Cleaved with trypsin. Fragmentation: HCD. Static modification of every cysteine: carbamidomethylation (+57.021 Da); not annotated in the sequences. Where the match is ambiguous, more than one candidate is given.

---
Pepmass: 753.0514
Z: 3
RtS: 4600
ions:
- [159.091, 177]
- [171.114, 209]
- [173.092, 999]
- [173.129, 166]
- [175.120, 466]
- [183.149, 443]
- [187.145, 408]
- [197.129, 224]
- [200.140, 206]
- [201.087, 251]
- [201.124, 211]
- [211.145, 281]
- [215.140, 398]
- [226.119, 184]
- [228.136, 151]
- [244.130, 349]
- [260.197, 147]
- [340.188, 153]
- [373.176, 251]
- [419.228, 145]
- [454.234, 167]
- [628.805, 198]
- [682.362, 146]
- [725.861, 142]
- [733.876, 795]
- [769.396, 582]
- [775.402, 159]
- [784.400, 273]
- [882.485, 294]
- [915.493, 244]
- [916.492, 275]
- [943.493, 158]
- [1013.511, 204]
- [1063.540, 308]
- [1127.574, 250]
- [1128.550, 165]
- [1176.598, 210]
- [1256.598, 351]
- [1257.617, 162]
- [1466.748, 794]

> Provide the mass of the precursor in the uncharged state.
The neutral mass is 2256.132 Da, from (m/z − 1.00728) × 3.

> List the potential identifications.
TAAEFGLTPIENMLSHQLER (99%)

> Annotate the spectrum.
m/z 171.114: int GL
m/z 173.092: b2
m/z 173.129: int LS-CO
m/z 175.120: y1
m/z 183.149: int PI-CO
m/z 187.145: int LT-CO
m/z 197.129: int LT-H2O
m/z 201.087: int AE
m/z 201.124: int LS
m/z 211.145: int PI
m/z 215.140: int LT
m/z 226.119: b3-H2O
m/z 244.130: b3
m/z 340.188: int PIE
m/z 373.176: b4
m/z 419.228: int FGLT
m/z 454.234: int PIEN
m/z 628.805: y10^2
m/z 682.362: y5
m/z 733.876: y12^2
m/z 769.396: y6
m/z 775.402: y13-H2O^2
m/z 784.400: y13^2
m/z 882.485: y7
m/z 1013.511: y8
m/z 1127.574: y9
m/z 1256.598: y10
m/z 1466.748: y12

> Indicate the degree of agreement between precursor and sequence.
Computed m/z 753.0476, giving +5.1 ppm error.

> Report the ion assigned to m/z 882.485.
The m/z 882.485 peak is y7, meaning the last 7 residues (LSHQLER), charge 1+.

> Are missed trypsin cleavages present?
Missed cleavages: none.